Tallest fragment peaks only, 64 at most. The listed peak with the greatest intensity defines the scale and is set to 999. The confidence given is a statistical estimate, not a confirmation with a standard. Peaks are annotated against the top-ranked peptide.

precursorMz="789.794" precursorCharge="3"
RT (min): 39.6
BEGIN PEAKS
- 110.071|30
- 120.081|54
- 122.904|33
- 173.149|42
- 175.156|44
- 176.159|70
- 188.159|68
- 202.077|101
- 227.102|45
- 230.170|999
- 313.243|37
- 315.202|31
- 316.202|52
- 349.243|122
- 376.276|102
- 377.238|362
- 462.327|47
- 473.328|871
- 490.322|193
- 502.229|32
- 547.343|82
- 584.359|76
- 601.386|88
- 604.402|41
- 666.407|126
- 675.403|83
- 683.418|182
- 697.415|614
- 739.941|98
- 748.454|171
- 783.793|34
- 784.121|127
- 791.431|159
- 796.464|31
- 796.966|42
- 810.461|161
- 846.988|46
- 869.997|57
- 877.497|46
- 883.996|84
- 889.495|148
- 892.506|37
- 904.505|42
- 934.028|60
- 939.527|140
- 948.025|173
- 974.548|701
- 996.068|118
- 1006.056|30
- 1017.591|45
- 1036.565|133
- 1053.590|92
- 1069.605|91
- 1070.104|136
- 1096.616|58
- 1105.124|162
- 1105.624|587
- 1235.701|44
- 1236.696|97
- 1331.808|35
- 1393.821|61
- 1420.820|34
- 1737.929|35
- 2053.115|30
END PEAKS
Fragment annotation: 376.276 y1 | 473.328 y2 | 601.386 y3 | 748.454 y4 | 877.497 y5 | 974.548 y6 | 1331.808 y7 | 666.407 y7++ | 739.941 y8++ | 846.988 y10++ | 939.527 y12++ | 996.068 y13++ | 377.238 b1 | 490.322 b2 | 547.343 b3 | 675.403 b4 | 889.495 b6 | 1036.565 b7 | 1393.821 b8 | 697.415 b8++ | 810.461 b10++ | 883.996 b11++ | 948.025 b12++ | 584.359 y3-NH3 | 349.243 a1 | 462.327 a2 | 783.793 prec-H2O+++ | 784.121 prec-NH3+++ | 227.102 int. PE | 502.229 int. PEFQ | 604.402 int. VFK[TMT6plex] | 120.081 imm(F) | 230.170 cleaved tag
Plausible peptides: {"[TMT6plex]-FLGQDVFK[TMT6plex]PEFQPK[TMT6plex]": "firm, 99%"}
Mods: a TMT 6/10/11-plex tag on the N-terminus, a TMT 6/10/11-plex tag on K8 and a TMT 6/10/11-plex tag on K14; Molecular formula: C105[13C]12H178N21[15N]3O27; Precursor neutral mass: 2366.360 Da; Stretches of unproven order: D5-V6

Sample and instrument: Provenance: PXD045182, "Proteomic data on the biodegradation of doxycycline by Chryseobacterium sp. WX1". Sample source (organism): Chryseobacterium sp. P567. Peptides were produced with trypsin as the protease. Instrument = Orbitrap Exploris 480; fragmentation = HCD.